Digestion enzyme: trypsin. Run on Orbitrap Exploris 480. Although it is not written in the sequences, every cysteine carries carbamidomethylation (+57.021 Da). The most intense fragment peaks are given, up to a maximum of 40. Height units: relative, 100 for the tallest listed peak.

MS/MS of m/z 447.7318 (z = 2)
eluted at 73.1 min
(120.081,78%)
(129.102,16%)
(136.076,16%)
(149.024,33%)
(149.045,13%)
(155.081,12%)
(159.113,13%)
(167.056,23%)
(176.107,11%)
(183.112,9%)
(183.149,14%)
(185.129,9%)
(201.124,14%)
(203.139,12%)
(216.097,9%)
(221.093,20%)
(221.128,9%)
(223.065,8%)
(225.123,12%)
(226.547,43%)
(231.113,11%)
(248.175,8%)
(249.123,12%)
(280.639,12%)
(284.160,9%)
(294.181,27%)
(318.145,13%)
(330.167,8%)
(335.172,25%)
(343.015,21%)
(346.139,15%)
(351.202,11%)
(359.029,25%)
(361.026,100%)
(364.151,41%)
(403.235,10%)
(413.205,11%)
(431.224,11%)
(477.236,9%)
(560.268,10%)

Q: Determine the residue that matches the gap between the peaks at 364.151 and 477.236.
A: They sit 113.085 apart, and that matches leucine or isoleucine (L/I) (residue mass 113.084).

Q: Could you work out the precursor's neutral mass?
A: The calculation (m/z − 1.00728) × 2 returns 893.449 Da.

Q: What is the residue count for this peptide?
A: It contains 8 residues.

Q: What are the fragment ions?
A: 203.14 = y2 +LA, 249.12 = b2 +FT, 364.15 = b3 +D, 477.24 = b4 +I, 185.13 = y2-H2O, 231.11 = b2-H2O, 346.14 = b3-H2O, 560.27 = b5-H2O, 221.13 = a2, 330.17 = internal-TDI, 120.08 = imm. F

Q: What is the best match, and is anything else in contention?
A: FTDITNLA, probable

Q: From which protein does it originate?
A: Uncharacterized stress-induced protein (Ferpe_1961, H9UER6), residues 266 to 273.

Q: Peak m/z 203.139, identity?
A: The peak at m/z 203.139 belongs to y2, i.e. the last 2 residues (LA), charge 1+.

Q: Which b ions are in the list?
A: b2, b3 and b4.